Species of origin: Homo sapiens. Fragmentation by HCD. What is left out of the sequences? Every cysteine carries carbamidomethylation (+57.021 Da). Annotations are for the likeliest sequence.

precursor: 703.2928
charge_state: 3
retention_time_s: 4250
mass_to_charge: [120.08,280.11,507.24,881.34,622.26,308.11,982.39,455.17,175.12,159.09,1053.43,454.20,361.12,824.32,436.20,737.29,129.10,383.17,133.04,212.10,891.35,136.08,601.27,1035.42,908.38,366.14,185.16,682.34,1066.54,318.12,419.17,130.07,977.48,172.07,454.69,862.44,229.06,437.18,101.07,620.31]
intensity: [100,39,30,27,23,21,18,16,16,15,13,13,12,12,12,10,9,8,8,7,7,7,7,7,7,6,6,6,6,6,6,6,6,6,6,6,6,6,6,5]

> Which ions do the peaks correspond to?
175.12 [y(1) +R], 436.20 [y(3) +TC], 507.24 [y(4) +A], 622.26 [y(5) +D], 737.29 [y(6) +D], 824.32 [y(7) +S], 881.34 [y(8) +G], 982.39 [y(9) +T], 1053.43 [y(10) +A], 308.11 [b(2) +CF], 455.17 [b(3) +F], 908.38 [b(8)], 318.12 [y(2)-17], 419.17 [y(3)-17], 1035.42 [y(10)-18], 891.35 [b(8)-17], 133.04 [a(1)], 280.11 [a(2)], 172.07 [NG internal], 212.10 [PN internal], 383.17 [PNGN internal], 454.20 [PNGNA internal], 601.27 [PNGNAF internal], 120.08 [imm. F]

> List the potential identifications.
CFFPNGNAFATGSDDATCR, probability 0.99

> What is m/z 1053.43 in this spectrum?
m/z 1053.43 is labelled y(10), which refers to the last 10 residues (ATGSDDATCR), charge 1+.